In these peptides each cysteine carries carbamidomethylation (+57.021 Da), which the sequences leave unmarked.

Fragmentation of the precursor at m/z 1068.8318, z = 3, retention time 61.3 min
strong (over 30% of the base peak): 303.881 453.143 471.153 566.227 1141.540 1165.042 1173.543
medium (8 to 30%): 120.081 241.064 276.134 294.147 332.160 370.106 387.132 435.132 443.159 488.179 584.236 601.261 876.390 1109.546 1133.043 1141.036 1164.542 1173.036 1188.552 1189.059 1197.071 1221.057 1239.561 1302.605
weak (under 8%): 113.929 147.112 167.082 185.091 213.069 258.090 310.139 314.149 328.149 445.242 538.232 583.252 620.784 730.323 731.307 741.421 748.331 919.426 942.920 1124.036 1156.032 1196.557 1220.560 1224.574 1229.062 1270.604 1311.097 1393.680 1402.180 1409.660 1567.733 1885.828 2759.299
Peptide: CPETLFQPSFIGMESAGIHETTYNSIM[Oxidation]K
Estimated confidence: 0.40
Precursor neutral mass: 3203.474 Da
Peaks accounted for: y21++ = 1165.042 | y21-CH4SO++ = 1133.043 | y10+ = 1239.561 | y2+ = 294.147 | b7+ = 876.390 | b5+ = 601.261 | y22-NH3++ isotope = 1221.057 | F immonium = 120.081 | b3+ = 387.132 | y23++ = 1302.605 | y22-CH4SO++ = 1197.071 | int. PSF = 332.160 | b4+ = 488.179 | y22-NH3++ = 1220.560 | b6+ = 748.331 | y21-H2O++ = 1156.032 | b6-H2O+ = 730.323 | int. PET-H2O = 310.139 | y22++ = 1229.062 | int. PSF-H2O = 314.149 | y1+ = 147.112 | int. PET = 328.149 | b5-H2O+ = 583.252 | y14+ = 1567.733 | y17++ = 942.920 | int. PSFI = 445.242 | b2+ = 258.090 | y23-CH4SO++ = 1270.604 | y12+ = 1409.660

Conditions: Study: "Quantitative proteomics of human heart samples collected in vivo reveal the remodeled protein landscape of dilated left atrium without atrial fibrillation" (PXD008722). Biological source: Homo sapiens. The sample: material: right atrium biopsy; clinical group: mitral valve regurgitation; fraction: 3. Protease for the digest: trypsin. Fragment spectra were generated by HCD and measured on Q Exactive.